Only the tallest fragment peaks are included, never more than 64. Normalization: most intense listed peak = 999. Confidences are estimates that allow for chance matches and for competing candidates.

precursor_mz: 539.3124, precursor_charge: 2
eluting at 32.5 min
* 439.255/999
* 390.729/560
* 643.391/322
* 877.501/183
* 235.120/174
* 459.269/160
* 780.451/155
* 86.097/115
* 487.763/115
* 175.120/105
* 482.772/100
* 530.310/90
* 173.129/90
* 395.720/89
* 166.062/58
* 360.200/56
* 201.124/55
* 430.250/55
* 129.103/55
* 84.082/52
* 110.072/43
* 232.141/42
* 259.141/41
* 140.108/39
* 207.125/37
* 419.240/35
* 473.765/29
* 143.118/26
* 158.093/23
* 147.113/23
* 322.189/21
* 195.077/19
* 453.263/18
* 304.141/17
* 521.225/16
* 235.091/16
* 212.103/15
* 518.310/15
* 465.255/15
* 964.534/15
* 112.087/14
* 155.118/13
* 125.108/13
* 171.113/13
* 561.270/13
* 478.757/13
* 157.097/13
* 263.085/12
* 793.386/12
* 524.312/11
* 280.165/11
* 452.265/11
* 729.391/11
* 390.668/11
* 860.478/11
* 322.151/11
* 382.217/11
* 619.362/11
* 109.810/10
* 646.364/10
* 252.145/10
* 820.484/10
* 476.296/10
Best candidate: LSPHK[+56.0262]VQGR, very likely
Mods: propionylation on K5 | Formula: C47H80N16O13 | Calculated mass: 1076.6091 Da | Precursor error: +1.1 ppm | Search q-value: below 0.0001 | Organism: Homo sapiens | Neutral mass: 1076.610 Da | Order not shown by the fragments: none
Peak annotations: y1 = 175.120 | y2 = 232.141 | y3 = 360.200 | y4 = 459.269 | y5 = 643.391 | y6 = 780.451 | y6 2+ = 390.729 | y7 = 877.501 | y7 2+ = 439.255 | y8 = 964.534 | y8 2+ = 482.772 | b2 = 201.124 | b5 = 619.362 | y1-NH3 = 158.093 | y6-NH3 2+ = 382.217 | y7-NH3 = 860.478 | y8-H2O 2+ = 473.765 | b3-H2O = 280.165 | a2 = 173.129 | parent-H2O 2+ = 530.310 | PH-CO internal = 207.125 | PH internal = 235.120 | SPH-H2O internal = 304.141 | SPH internal = 322.151 | HK[+56.0262] internal = 322.189 | PHK[+56.0262] internal = 419.240 | PHK[+56.0262]V internal = 518.310 | imm L/I = 86.097 | imm H = 110.072 | imm R-NH3 = 112.087

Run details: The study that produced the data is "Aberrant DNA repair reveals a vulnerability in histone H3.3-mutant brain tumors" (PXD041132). Sample source (organism): Homo sapiens. Conditions of this sample: strain: U2OS; material: cells (histone gel bands from total extract). Digestion of the proteins employed trypsin. Spectra were recorded on Q Exactive HF using HCD fragmentation.